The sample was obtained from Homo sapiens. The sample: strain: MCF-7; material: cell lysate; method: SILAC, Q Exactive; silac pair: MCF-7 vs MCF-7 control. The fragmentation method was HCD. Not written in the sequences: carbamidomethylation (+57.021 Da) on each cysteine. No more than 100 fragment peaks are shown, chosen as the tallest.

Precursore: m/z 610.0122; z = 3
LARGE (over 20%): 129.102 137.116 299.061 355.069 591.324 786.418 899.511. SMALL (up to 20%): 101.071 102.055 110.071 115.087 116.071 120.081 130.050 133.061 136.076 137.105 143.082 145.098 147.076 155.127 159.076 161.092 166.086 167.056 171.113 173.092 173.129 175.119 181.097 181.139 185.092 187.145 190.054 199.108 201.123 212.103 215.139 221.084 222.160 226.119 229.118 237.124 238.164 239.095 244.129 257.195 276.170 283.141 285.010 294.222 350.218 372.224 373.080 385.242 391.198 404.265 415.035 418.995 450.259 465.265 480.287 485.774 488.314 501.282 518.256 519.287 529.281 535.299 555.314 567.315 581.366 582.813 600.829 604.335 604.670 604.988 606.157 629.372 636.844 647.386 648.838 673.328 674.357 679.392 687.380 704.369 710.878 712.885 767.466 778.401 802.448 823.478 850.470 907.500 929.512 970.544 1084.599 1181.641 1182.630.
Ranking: {"KKFKDPNAPKRPPSAF": "confident"}
Mods: none
Error: -0.4 ppm
Bond coverage: 13 of 15
Measured neutral mass: 1827.015 Da
Residues the ladder does not order: P12-S14
Peak assignments: {"120.081": "immonium F", "129.102": "b2++", "159.076": "SA internal", "166.086": "y1", "185.092": "PS internal", "212.103": "PN internal", "237.124": "y2", "244.129": "KD internal", "257.195": "b2", "276.170": "KF internal", "283.141": "PNA internal", "391.198": "FKD internal", "404.265": "b3", "450.259": "y8++", "465.265": "b8++", "485.774": "y9++", "518.256": "y5", "567.315": "y15+++", "582.813": "y11-NH3++", "591.324": "y11++", "604.335": "parent-NH3+++", "629.372": "b5-H2O", "647.386": "b5", "648.838": "y12++", "674.357": "y6", "704.369": "y13-NH3++", "712.885": "y13++", "786.418": "y14++", "802.448": "y7", "823.478": "b15-NH3++", "850.470": "y15++", "899.511": "y8", "929.512": "b8", "970.544": "y9", "1084.599": "y10", "1181.641": "y11"}